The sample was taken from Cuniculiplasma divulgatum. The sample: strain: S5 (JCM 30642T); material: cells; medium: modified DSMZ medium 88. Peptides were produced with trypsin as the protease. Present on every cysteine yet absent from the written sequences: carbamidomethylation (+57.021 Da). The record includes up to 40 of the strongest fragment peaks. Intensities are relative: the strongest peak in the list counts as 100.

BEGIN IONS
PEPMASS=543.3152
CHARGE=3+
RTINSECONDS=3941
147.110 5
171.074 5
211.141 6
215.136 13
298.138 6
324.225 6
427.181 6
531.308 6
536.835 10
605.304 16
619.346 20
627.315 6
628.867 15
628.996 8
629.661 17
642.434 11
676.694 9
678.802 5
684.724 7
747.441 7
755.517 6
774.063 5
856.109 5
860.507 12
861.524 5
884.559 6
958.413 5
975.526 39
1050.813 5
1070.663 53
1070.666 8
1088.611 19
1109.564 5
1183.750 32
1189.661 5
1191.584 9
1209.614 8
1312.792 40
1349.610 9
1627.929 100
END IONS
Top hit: ESVELPLLKPEVFK (0.99)
Mods: none | Molecular formula: C77H126N16O22 | Monoisotopic mass: 1626.9233 Da | Cleavages seen: 5 of 13 | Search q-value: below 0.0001 | Source protein: CDC48 family ATPase of the AAA+ class (CPM_1373, A0A1N5VHI1) | Protein positions: 483-496 | Protein's organism: Cuniculiplasma divulgatum | Measured neutral mass: 1626.924 Da | Order not fixed by the main ion series: E1-V3, P6-L8, P10-K14
What each peak is: 298.138 -> b3-H2O, 427.181 -> b4-H2O, 619.346 -> y5, 747.441 -> y6, 1070.663 -> y9, 1183.750 -> y10, 1312.792 -> y11, 1627.929 -> precursor